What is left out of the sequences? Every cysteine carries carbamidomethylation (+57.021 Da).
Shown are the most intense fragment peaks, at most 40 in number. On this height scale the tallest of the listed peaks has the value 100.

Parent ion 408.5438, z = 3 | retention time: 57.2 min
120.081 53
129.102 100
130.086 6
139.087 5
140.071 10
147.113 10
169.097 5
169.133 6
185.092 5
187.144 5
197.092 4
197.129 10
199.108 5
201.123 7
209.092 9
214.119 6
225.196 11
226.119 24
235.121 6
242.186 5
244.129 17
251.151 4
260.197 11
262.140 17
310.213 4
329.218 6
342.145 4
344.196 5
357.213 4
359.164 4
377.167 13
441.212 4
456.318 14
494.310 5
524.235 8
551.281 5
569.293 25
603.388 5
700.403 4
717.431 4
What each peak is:
120.081 imm F
244.129 y2-H2O+
262.140 y2+
357.213 int(IKD)
377.167 y3+
524.235 y4+
569.293 b5-H2O+
ID: ETIKDIFDKD, 90%
PTMs: none | Formula: C54H86N12O20 | Share of listed intensity explained: 30% | Bond coverage: 3 of 9 | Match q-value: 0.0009 | Protein: Uncharacterized protein (TDE_1269, Q73N86) | Residues: 220-229 | Taxon: Treponema denticola | Stretches of unproven order: E1-I6, K9-D10

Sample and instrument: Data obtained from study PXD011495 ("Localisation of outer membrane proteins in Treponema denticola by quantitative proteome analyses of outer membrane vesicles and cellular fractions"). Organism of origin: Treponema denticola ATCC 35405. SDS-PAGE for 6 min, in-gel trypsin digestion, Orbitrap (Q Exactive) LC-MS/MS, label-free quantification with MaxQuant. Sample details: strain: ATCC 35405. The sample was digested using trypsin. Spectra were acquired by HCD fragmentation; the instrument was Q Exactive.